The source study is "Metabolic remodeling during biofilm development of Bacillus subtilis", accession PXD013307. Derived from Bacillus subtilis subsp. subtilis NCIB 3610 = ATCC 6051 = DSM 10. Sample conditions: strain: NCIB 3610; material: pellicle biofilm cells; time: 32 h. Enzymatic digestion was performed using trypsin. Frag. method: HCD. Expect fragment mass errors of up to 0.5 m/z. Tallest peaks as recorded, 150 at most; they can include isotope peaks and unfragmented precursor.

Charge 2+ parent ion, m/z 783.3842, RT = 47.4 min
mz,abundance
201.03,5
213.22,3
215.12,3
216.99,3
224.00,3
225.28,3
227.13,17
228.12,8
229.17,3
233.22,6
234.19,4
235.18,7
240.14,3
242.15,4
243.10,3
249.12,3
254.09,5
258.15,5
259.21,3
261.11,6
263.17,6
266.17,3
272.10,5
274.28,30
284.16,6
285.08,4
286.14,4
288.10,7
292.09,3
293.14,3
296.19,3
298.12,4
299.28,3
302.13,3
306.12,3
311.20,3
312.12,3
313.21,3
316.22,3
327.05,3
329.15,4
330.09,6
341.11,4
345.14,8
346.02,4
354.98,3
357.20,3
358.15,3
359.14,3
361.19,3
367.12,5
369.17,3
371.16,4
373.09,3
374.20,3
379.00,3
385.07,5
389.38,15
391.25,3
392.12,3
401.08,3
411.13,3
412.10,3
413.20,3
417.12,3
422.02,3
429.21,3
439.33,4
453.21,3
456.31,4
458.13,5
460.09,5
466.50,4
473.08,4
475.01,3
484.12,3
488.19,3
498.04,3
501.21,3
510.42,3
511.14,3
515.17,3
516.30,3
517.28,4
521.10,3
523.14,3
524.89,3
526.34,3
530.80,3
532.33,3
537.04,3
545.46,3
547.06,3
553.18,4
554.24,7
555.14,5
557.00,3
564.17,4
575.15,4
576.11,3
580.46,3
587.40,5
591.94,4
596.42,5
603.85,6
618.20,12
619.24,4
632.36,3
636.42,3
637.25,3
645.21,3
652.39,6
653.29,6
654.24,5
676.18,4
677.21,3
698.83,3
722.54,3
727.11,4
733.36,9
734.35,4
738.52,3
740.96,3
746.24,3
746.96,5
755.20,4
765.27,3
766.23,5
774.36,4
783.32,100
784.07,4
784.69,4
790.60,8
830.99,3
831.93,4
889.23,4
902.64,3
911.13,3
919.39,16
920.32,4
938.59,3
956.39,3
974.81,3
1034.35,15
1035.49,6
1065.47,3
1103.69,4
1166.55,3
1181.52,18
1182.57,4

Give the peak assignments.
b2	227.13
b3-H2O	266.17
y2	274.28
b3	284.16
a4	357.20
b4	385.07
y3	389.38
y4	517.28
b5	532.33
y5	618.20
y5 M+1	619.24
y6	733.36
y6 M+1	734.35
precursor-H2O²⁺	774.36
y7	919.39
y7 M+1	920.32
y8	1034.35
y8 M+1	1035.49
y9	1181.52
y9 M+1	1182.57

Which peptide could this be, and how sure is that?
ILGTFDWDTQDVR, almost certain, 99%

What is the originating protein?
ECF RNA polymerase sigma factor SigX (sigX, P35165), residues 80 to 92.